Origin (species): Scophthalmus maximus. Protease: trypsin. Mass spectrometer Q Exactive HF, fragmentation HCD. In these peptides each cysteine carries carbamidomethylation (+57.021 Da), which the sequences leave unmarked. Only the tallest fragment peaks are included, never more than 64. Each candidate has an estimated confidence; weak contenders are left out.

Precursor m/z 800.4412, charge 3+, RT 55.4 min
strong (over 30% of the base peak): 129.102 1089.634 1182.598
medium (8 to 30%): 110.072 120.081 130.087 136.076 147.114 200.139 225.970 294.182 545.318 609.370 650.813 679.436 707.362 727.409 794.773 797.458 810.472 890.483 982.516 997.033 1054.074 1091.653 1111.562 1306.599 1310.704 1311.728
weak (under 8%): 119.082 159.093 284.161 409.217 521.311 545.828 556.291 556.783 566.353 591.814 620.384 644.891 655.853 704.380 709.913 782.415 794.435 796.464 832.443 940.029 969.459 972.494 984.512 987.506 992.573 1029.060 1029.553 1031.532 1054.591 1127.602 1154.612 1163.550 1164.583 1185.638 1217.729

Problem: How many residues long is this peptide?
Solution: It has 22 residues.

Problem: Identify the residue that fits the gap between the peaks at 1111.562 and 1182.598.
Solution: For a gap of 71.036, the match is alanine (A), with residue mass 71.037.

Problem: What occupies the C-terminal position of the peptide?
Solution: Lysine, written K.

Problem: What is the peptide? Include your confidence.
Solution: {"RPVVNLMGDEAKPSVSVVNIFK": "99%"}

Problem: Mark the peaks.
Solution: 120.081 -> imm(F) | 129.102 -> y1-H2O | 130.087 -> y1-NH3 | 147.114 -> y1 | 200.139 -> AK internal | 284.161 -> PSV internal | 294.182 -> y2 | 521.311 -> y4 | 545.318 -> y10++ | 556.291 -> b10++ | 566.353 -> b5 | 591.814 -> b11++ | 609.370 -> y11++ | 620.384 -> y5 | 644.891 -> y12++ | 655.853 -> b12++ | 679.436 -> b6 | 704.380 -> b13++ | 794.435 -> p-H2O+++ | 794.773 -> p-NH3+++ | 810.472 -> b7 | 832.443 -> b16-NH3++ | 890.483 -> b17++ | 940.029 -> b18++ | 982.516 -> b9 | 992.573 -> y9 | 997.033 -> b19++ | 1089.634 -> y10 | 1111.562 -> b10 | 1154.612 -> a11 | 1164.583 -> b11-H2O | 1182.598 -> b11 | 1217.729 -> y11 | 1310.704 -> b12

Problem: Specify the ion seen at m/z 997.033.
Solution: The ion b19++ gives the peak at m/z 997.033; it corresponds to the first 19 residues (RPVVNLMGDEAKPSVSVVN), charge 2+.

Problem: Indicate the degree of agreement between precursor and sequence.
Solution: Against the calculated m/z of 800.4420, the error is -1.0 ppm.